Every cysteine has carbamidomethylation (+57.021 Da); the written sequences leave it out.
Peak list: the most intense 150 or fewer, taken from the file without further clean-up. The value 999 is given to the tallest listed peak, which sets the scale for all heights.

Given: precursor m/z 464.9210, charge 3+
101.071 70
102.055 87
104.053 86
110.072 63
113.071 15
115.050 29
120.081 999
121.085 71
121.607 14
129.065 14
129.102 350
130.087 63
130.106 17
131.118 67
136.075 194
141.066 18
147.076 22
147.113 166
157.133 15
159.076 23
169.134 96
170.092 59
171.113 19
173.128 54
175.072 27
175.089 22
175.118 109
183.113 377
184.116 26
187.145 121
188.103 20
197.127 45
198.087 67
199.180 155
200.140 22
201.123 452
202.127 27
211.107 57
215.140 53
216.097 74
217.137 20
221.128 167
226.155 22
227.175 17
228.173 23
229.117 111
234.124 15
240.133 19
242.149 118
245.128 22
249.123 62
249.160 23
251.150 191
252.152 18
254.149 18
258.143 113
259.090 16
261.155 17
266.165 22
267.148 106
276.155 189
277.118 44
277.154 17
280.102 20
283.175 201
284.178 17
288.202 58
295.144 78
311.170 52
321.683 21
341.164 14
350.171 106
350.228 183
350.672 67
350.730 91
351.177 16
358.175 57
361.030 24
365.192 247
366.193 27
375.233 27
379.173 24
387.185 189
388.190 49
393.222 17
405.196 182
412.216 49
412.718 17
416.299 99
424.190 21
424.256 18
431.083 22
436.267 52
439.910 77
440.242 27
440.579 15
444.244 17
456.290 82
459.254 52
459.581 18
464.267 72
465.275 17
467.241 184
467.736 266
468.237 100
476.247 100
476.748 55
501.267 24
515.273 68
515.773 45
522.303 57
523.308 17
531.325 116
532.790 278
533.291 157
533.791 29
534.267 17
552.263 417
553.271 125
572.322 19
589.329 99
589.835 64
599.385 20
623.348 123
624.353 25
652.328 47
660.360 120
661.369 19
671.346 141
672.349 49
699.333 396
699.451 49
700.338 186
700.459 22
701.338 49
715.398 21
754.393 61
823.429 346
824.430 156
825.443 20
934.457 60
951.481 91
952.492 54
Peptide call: GGTLIQYEDKLR
Posterior probability: 0.99
Chemical formula: C61H101N17O20
Theoretical neutral mass: 1391.7409 Da
Mass error: +0.2 ppm
Matched intensity: 27%
Bond coverage: 10 of 11
From protein: UTP--glucose-1-phosphate uridylyltransferase (100122586, A0A7M7GF71)
Protein positions: 294-305
Observed mass: 1391.741 Da
Residues whose order the peaks leave open: none
Assignments: 175.118 is y1 +R, 288.202 is y2 +L, 416.299 is y3 +K, 531.325 is y4 +D, 266.165 is y4^2, 660.360 is y5 +E, 823.429 is y6 +Y, 412.216 is y6^2, 951.481 is y7 +Q, 476.247 is y7^2, 532.790 is y8^2 +I, 589.329 is y9^2 +L, 393.222 is y9^3, 115.050 is b2 +GG, 216.097 is b3 +T, 200.140 is y3-17^2, 321.683 is y5-18^2, 934.457 is y7-17, 467.241 is y7-18^2, 467.736 is y7-17^2, 198.087 is b3-18, 311.170 is b4-18, 424.256 is b5-18, 188.103 is a3, 101.071 is imm(Q), 102.055 is imm(E), 136.075 is imm(Y), 412.718 is y6^2 13C, 468.237 is y7-17^2 13C, 476.748 is y7^2 13C, 533.291 is y8^2 13C, 533.791 is y8^2 13C2, 589.835 is y9^2 13C, 661.369 is y5 13C, 824.430 is y6 13C, 952.492 is y7 13C

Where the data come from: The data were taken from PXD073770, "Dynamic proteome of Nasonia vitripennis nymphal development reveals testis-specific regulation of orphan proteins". The sample was obtained from Nasonia vitripennis. Enzyme used for proteolysis: trypsin. Data were collected on Q Exactive HF.